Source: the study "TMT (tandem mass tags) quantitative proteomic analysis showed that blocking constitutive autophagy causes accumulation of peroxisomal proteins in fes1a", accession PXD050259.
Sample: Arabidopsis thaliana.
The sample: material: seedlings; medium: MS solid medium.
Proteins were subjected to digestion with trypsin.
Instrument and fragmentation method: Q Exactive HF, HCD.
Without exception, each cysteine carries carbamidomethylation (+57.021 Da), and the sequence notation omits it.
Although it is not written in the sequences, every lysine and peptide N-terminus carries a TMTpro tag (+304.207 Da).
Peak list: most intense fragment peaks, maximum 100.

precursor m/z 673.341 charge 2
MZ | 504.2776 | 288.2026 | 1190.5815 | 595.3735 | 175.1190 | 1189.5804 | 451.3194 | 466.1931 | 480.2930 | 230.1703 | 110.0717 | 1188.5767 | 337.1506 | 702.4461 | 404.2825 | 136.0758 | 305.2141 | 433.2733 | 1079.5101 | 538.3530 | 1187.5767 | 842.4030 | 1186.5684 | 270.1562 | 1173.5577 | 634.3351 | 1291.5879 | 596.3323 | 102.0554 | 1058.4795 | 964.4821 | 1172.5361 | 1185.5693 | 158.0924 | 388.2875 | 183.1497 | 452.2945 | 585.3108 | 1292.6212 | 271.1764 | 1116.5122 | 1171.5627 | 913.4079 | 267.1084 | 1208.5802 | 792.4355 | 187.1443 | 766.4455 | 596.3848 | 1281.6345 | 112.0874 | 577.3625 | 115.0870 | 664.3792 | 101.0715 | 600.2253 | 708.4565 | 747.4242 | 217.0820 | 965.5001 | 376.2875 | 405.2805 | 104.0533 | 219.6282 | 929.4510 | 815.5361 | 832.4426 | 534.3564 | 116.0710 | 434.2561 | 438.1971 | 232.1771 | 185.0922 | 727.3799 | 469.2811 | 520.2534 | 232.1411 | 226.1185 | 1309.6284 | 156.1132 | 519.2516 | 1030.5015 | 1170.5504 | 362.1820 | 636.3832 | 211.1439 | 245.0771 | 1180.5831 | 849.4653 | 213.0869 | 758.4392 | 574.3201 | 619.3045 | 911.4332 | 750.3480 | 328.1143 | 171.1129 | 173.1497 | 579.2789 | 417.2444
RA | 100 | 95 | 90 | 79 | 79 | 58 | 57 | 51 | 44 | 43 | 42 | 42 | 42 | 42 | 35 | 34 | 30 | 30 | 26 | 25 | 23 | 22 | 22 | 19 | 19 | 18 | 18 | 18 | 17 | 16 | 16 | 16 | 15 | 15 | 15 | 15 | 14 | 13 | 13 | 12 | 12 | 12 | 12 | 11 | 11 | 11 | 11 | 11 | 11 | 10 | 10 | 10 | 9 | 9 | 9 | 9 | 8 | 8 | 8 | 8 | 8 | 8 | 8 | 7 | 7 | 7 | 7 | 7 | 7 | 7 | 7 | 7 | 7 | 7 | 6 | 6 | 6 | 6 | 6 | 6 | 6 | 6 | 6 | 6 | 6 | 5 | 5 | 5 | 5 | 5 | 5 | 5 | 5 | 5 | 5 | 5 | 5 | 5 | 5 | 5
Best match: QYMDSEIR
Certainty: 0.99
Share of listed intensity explained: 30% | Bonds covered: 7 of 7 | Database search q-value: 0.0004 | Order not shown by the fragments: none
Interpreted peaks:
| m/z | ion |
|---|---|
| 101.0715 | imm Q |
| 102.0554 | imm E |
| 104.0533 | imm M |
| 112.0874 | imm R-NH3 |
| 136.0758 | imm Y |
| 158.0924 | y1-NH3 |
| 175.1190 | y1 |
| 271.1764 | y2-NH3 |
| 288.2026 | y2 |
| 305.2141 | cleaved tag |
| 405.2805 | a1 |
| 417.2444 | y3 |
| 433.2733 | b1 |
| 504.2776 | y4 |
| 596.3323 | b2 |
| 619.3045 | y5 |
| 727.3799 | b3 |
| 750.3480 | y6 |
| 842.4030 | b4 |
| 911.4332 | b5-H2O |
| 913.4079 | y7 |
| 1058.4795 | b6 |
| 1171.5627 | b7 |